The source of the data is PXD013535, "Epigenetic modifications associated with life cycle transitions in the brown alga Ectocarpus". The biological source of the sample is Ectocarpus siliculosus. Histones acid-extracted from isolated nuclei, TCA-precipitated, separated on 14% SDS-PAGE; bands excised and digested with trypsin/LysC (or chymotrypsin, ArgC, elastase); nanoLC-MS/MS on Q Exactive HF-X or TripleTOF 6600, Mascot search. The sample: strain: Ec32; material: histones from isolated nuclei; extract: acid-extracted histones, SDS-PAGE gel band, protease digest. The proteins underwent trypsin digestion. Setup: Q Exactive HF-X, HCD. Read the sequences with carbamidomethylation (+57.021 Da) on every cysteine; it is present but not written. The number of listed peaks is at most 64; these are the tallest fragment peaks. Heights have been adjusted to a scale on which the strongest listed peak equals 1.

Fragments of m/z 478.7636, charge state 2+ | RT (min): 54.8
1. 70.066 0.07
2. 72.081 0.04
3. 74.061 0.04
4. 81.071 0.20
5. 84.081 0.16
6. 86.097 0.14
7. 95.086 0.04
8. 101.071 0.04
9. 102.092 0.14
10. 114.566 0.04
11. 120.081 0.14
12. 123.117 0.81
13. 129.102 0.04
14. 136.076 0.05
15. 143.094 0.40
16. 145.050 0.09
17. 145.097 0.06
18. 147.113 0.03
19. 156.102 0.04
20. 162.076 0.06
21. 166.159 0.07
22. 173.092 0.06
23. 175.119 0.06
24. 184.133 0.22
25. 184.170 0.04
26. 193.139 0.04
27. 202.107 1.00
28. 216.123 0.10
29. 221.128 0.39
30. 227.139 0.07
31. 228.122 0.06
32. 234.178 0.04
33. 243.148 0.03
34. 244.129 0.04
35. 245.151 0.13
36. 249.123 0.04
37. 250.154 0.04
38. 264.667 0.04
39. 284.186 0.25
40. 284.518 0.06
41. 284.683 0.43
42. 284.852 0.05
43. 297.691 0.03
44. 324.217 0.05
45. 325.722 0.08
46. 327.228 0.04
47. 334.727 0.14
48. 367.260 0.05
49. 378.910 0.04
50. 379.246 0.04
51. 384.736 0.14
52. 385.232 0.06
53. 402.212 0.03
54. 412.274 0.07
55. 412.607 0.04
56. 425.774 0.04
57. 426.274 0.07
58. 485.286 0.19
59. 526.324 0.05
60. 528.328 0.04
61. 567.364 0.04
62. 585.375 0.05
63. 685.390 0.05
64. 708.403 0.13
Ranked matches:
1. TFGSLYIR [high, 85%]
Calculated monoisotopic mass: 955.5127 Da
Precursor mass error: -0.1 ppm
Explained intensity: 13%
Protein: Heat shock protein 40 (Hsp, D7G5P1)
Position in protein: 363-370
Protein's organism: Ectocarpus siliculosus
Peak annotations:
a1	74.061
immonium L/I	86.097
immonium F	120.081
immonium Y	136.076
y1	175.119
a2	221.128
b2	249.123
y6	708.403